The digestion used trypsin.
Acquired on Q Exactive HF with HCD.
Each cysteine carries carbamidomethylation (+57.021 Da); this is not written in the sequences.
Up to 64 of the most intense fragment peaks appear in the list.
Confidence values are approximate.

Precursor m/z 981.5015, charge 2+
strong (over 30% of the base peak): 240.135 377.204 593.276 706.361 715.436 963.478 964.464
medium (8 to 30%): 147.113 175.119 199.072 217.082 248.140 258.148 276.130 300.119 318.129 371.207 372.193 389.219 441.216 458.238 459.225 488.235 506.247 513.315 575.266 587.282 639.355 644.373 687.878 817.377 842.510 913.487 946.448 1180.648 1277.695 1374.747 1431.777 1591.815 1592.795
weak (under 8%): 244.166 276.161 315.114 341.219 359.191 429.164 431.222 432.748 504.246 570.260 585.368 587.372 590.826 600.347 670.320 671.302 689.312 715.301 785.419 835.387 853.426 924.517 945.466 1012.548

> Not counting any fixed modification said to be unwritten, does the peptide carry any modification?
Negative.

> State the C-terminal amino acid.
Arginine, R.

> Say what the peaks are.
240.14 b3-H2O | 1431.78 y15 | 1277.70 y13 | 639.36 y13²⁺ | 687.88 y14²⁺ | 1374.75 y14 | 1180.65 y12 | 258.15 b3 | 1591.82 y16 | 175.12 y1 | 913.49 y9 | 513.32 y5 | 590.83 y12²⁺ | 1012.55 y10 | 600.35 y6 | 315.11 CGP internal | 785.42 y8

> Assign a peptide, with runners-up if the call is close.
GTVLCGPPPAVQNASPIGAR
Chance of being right: 90%

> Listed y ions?
y1, y5, y6, y8, y9, y10, y12, y13, y14, y15 and y16.

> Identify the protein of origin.
Neurocan (NCAN, A0ABI8A9A3), residues 1264 to 1283.

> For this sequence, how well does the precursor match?
Taking 981.5149 as the calculated m/z, the error equals -13.7 ppm.